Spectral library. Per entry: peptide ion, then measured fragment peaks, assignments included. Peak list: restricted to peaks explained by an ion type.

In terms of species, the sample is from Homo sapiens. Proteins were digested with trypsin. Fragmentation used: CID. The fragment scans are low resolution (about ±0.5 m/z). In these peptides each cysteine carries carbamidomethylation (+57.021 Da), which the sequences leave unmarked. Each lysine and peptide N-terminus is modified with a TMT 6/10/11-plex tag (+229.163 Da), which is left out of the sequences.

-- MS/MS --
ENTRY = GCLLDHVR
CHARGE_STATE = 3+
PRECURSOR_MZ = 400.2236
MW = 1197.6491
m/z | Rel. Int. | assignment
175.1 | 9 | y1
206.2 | 22 | y3^2
263.7 | 16 | y4^2
274.2 | 18 | y2
320.3 | 13 | y5^2
394.4 | 76 | parent-18^3
411.2 | 38 | y3
412.3 | 7 | y3+i
447.3 | 52 | b2
448.3 | 5 | b2+i
463.3 | 17 | b6^2
526.2 | 100 | y4
527.3 | 26 | y4+i
532.3 | 5 | a3
560.2 | 82 | b3
561.3 | 19 | b3+i
639.3 | 20 | y5
640.3 | 5 | y5+i
673.3 | 10 | b4
674.3 | 2 | b4+i
788.4 | 10 | b5
789.4 | 5 | b5+i
Confidence: almost certain

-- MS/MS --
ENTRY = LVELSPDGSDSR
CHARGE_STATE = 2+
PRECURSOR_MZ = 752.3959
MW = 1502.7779
m/z | Rel. Int. | assignment
262.2 | 63 | y2
315.4 | 9 | a1
343.3 | 24 | b1
414.4 | 5 | a2
442.3 | 16 | b2
443.4 | 5 | b2+i
504.2 | 5 | y5-17
521.3 | 100 | y5
522.4 | 8 | y5+i
543.4 | 7 | a3
571.3 | 43 | b3
572.4 | 4 | b3+i
656.4 | 5 | a4
684.5 | 28 | b4
685.5 | 4 | b4+i
733.3 | 21 | y7
743.6 | 62 | parent-18^2
771.4 | 32 | b5
772.5 | 6 | b5+i
820.4 | 17 | y8
933.4 | 26 | y9
934.5 | 9 | y9+i
1040.6 | 4 | b8
1062.4 | 17 | y10
1063.4 | 6 | y10+i
1242.7 | 94 | b10
1243.8 | 35 | b10+i
Confidence: almost certain

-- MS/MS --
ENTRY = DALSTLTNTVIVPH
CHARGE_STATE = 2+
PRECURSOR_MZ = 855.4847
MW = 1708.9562
m/z | Rel. Int. | assignment
253.1 | 14 | y2
352.2 | 4 | y3
416.3 | 2 | b2
465.2 | 3 | y4
529.4 | 5 | b3
564.9 | 30 | y5
717.5 | 2 | b5
846.8 | 11 | parent-18^2
1045.7 | 3 | b8
1128.6 | 2 | b9-18
1227.7 | 4 | b10-18
1245.9 | 11 | b10
1246.7 | 5 | b10+i
1358.8 | 21 | b11
1359.9 | 11 | b11+i
1440.9 | 2 | b12-17
1458.0 | 100 | b12
1459.1 | 47 | b12+i
Confidence: almost certain

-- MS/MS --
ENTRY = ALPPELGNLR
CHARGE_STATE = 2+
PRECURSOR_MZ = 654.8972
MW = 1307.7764
m/z | Rel. Int. | assignment
273.2 | 13 | a1
301.1 | 34 | b1
414.4 | 67 | b2
415.4 | 6 | b2+i
448.2 | 9 | y8^2
511.3 | 4 | b3
572.3 | 33 | y5
573.3 | 5 | y5+i
646.0 | 14 | parent-18^2
709.5 | 6 | a5
737.4 | 21 | b5
738.5 | 6 | b5+i
798.4 | 11 | y7
850.5 | 8 | b6
895.4 | 100 | y8
896.4 | 34 | y8+i
1008.5 | 15 | y9
1009.6 | 7 | y9+i
1021.6 | 6 | b8
1022.6 | 4 | b8+i
1134.7 | 8 | b9
Confidence: almost certain

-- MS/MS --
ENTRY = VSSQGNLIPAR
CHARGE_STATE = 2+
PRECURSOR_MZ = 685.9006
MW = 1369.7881
m/z | Rel. Int. | assignment
301.3 | 17 | a1
326.2 | 19 | y3-17
329.3 | 29 | b1
343.3 | 43 | y3
416.3 | 11 | b2
456.3 | 13 | y4
503.5 | 11 | b3
569.2 | 10 | y5
603.2 | 5 | a4
631.3 | 17 | b4
666.4 | 8 | y6-17
677.2 | 79 | parent-18^2
740.4 | 13 | y7
802.3 | 23 | b6
803.4 | 8 | b6+i
868.5 | 12 | y8
887.5 | 6 | a7
915.5 | 53 | b7
916.5 | 11 | b7+i
955.6 | 23 | y9
956.6 | 5 | y9+i
1000.6 | 8 | a8
1028.6 | 100 | b8
1029.6 | 22 | b8+i
1042.9 | 99 | y10
1196.7 | 15 | b10
1197.8 | 6 | b10+i
Confidence: almost certain